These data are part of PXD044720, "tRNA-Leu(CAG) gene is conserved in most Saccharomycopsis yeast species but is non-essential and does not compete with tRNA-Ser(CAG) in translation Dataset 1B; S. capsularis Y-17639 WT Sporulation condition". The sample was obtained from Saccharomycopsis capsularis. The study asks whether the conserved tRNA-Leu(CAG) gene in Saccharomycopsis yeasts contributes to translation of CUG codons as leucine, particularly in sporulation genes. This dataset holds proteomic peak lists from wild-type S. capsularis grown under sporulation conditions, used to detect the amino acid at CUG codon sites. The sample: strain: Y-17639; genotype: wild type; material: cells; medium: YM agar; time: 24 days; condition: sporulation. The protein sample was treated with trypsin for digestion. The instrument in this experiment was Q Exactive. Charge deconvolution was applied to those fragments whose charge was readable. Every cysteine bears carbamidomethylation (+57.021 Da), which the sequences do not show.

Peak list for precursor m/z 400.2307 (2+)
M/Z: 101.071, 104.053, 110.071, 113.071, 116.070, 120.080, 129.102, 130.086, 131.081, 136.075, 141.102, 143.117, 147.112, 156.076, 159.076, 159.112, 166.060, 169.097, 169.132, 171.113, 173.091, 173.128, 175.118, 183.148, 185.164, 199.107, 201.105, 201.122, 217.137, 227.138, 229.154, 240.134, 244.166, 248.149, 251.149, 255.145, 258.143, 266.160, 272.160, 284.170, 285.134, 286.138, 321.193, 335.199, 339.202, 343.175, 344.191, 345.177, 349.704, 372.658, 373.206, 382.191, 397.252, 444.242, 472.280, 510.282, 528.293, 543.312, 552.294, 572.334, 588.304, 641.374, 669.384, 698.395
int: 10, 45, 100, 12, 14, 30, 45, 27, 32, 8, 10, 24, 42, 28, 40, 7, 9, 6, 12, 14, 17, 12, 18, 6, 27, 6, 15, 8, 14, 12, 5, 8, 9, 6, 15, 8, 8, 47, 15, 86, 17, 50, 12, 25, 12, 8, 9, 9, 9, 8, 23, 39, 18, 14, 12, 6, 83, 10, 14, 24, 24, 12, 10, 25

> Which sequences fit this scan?
#1 TGIMIHK (90%)

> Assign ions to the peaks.
110.071 (immonium H), 284.170 (y2), 528.293 (y4), 266.160 (y2-H2O), 129.102 (y1-H2O), 104.053 (immonium M), 147.112 (y1), 159.076 (b2), 382.191 (MIH internal), 131.081 (a2), 130.086 (y1-NH3), 698.395 (y6), 143.117 (GI-CO internal), 397.252 (y3), 251.149 (IH internal), 272.160 (b3), 171.113 (GI internal), 641.374 (y5), 321.193 (y5++), 349.704 (y6++), 244.166 (a3), 510.282 (y4-H2O)

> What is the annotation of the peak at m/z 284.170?
The ion observed at m/z 284.170 is y2. It represents the last 2 residues (HK), charge 1+.

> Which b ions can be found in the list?
b2 and b3.

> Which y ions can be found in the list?
y1, y2, y3, y4, y5 and y6.